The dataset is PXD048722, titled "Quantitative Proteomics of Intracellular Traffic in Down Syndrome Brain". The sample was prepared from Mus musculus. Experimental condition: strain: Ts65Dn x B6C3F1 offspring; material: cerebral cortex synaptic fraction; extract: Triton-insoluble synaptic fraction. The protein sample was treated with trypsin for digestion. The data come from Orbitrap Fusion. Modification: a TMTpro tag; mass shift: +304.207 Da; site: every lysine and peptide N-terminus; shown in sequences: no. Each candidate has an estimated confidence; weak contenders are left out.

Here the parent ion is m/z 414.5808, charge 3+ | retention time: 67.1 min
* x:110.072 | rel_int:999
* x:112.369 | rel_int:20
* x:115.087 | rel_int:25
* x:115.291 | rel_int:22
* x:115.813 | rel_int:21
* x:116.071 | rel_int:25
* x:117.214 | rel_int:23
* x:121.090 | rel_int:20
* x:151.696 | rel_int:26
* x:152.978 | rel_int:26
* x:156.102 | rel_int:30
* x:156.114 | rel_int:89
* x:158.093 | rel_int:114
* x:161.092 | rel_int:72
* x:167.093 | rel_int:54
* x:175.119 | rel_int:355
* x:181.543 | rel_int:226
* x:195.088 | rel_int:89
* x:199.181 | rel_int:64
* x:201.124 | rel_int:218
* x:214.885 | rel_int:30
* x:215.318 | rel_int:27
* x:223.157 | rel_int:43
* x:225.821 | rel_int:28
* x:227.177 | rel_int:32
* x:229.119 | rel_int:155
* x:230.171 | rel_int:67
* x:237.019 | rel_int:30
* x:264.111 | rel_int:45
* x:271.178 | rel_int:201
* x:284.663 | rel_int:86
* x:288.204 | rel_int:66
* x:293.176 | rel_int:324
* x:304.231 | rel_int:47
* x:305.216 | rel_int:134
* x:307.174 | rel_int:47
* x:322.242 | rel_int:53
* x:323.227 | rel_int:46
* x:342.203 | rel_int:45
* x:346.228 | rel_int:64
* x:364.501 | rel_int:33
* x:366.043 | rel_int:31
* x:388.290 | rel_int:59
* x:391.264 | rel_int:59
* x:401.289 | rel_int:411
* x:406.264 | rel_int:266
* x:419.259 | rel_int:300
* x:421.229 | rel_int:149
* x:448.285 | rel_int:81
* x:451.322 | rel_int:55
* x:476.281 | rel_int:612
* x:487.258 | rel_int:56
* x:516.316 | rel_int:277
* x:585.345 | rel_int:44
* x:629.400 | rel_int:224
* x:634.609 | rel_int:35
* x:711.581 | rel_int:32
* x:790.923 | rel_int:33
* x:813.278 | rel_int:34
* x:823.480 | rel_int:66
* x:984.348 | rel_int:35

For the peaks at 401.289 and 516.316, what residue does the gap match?
The match is aspartate (D): gap 115.027, residue mass 115.027.

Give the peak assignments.
175.119 → y(1)
288.204 → y(2)
401.289 → y(3)
516.316 → y(4)
629.400 → y(5)
823.480 → y(7)
419.259 → b(1)
476.281 → b(2)
307.174 → b(3)(2+)
421.229 → b(5)(2+)
158.093 → y(1)-NH3
271.178 → y(2)-NH3
391.264 → a(1)
448.285 → a(2)
585.345 → a(3)
167.093 → int. GH-CO
195.088 → int. GH
199.181 → int. II-CO
201.124 → int. ID-CO
227.177 → int. II
229.119 → int. ID
342.203 → int. IDI
110.072 → immonium H
305.216 → intact tag

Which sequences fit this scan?
NGHIDIIR - 99%

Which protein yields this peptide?
Caskin-1 (Caskin1, Q6P9K8), residues 199 to 206.

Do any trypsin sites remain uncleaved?
None present.

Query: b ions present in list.
b1, b2, b3 and b5.